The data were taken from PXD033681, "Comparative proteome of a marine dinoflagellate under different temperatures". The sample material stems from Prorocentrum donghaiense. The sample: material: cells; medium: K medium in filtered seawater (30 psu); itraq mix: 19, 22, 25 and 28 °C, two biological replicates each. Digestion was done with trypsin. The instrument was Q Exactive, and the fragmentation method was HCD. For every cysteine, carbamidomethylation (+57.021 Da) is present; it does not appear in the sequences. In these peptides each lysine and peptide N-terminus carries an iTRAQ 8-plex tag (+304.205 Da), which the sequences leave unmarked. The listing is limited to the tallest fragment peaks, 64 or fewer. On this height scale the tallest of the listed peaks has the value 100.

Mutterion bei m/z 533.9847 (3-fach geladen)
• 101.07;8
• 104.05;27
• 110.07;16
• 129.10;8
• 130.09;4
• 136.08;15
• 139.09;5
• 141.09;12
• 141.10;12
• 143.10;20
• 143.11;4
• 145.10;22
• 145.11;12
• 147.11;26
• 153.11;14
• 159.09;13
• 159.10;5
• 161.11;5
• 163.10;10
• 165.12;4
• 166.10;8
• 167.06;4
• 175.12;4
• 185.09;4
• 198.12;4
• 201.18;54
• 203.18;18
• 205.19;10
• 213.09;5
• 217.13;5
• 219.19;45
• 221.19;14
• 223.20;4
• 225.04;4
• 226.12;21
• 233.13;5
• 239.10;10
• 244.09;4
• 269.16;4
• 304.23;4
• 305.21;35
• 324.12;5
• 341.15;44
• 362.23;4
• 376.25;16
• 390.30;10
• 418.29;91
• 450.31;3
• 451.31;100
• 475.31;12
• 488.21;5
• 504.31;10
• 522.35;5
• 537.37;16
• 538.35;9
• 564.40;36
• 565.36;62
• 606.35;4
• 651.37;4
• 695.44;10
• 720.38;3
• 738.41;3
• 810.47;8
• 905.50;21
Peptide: IFPQDMLK - confident, 99%
PTMs: only the fixed ones
Theoretical neutral mass: 1598.9316 Da
Share of listed intensity explained: 48%
Backbone bonds with an ion: 6 of 7
Neutral mass: 1598.932 Da
Assigned peaks: 101.07: immonium Q; 104.05: immonium M; 305.21: cleaved tag; 341.15: internal-PQD; 390.30: a(1); 418.29: b(1); 451.31: y(1); 488.21: internal-FPQD; 537.37: a(2); 564.40: y(2); 565.36: b(2); 695.44: y(3); 810.47: y(4); 905.50: b(5)